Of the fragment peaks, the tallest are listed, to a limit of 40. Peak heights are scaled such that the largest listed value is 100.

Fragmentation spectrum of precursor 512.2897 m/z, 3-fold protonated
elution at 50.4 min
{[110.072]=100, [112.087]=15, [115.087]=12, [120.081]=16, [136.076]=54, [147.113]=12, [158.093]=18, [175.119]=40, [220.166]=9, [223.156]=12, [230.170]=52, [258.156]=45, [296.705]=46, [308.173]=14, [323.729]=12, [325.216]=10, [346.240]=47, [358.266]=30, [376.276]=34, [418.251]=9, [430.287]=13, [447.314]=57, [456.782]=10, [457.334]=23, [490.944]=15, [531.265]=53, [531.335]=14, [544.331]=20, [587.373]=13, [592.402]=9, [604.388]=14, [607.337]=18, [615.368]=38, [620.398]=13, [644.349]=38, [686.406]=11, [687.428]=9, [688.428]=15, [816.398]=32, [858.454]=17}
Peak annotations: y1 175.119, y5 531.265, y6 644.349, y8 816.398, b2 457.334, b3 620.398, y1-NH3 158.093, b2-H2O^2+ 220.166, a3 592.402, immonium R-NH3 112.087, immonium Y 136.076, cleaved tag 230.170
ID: K[+229.1629]VYVGDLGNNAR (weak, 50%); else [+229.1629]-KVYVGDLGNNAR (weak, 40%)
The doubt is over which residue is modified.
Protein: Serine/arginine-rich splicing factor x16 (x16, Q9V3V0) | Protein positions: 9-20 | Taxon: Drosophila melanogaster | Measured neutral mass: 1533.847 Da

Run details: The sample under study is from Drosophila melanogaster. Experimental condition: extract: iPOND streptavidin pull-down of EdU-labelled nascent chromatin; multiplexed conditions: EdU pulse and thymidine chase replicates. Digestion was done with trypsin. Fragmentation mode: HCD.